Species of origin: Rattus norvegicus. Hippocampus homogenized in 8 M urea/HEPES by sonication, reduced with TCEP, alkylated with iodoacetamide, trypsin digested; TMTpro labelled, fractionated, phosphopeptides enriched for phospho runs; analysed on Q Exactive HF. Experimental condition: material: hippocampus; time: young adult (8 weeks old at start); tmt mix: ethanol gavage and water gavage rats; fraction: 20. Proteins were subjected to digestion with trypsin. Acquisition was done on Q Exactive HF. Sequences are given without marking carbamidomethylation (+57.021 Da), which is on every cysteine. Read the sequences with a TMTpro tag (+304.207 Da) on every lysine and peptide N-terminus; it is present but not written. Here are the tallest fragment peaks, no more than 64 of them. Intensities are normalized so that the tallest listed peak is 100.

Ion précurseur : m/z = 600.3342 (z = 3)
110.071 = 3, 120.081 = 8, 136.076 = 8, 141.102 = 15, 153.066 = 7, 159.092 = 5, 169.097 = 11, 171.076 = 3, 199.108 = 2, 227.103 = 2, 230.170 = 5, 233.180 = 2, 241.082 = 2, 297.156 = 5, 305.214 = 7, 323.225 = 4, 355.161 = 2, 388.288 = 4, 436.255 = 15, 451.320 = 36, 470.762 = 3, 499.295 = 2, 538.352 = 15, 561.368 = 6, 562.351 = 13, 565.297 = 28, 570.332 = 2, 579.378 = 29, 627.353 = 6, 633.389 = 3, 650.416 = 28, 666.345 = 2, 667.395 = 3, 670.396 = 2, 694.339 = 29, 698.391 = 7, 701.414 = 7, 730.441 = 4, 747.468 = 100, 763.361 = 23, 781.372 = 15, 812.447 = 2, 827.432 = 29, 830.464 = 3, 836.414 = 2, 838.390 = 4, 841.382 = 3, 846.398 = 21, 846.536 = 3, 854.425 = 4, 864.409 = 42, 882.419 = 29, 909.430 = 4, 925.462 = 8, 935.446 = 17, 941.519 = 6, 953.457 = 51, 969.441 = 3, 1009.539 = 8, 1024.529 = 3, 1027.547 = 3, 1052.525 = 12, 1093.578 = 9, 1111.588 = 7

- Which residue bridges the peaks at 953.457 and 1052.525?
  The spacing of 99.068 matches valine (V), whose residue mass is 99.068.

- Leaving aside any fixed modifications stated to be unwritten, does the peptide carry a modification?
  No, nothing to report.

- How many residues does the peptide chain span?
  The peptide has 11 residues.

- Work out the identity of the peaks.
  y1 (451.320), y2 (579.378), y3 (650.416), y4 (747.468), y5 (846.536), b1 (436.255), b2 (565.297), b3 (694.339), b4 (781.372), b5 (882.419), b6 (953.457), b7 (1052.525), y2-18 (561.368), y2-17 (562.351), y3-17 (633.389), y4-17 (730.441), b4-18 (763.361), b5-18 (864.409), b6-18 (935.446), a3 (666.345), a5 (854.425), a6 (925.462), a7 (1024.529), internal PA-28 (141.102), internal PA (169.097), internal PAQ (297.156), whole tag (305.214)

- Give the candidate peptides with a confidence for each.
  MEESTAVPAQK
Est. probability: 99%
Could also be: none close

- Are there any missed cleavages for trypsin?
  No.

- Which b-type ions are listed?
  b1, b2, b3, b4, b5, b6 and b7.

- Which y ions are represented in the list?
  y1, y2, y3, y4 and y5.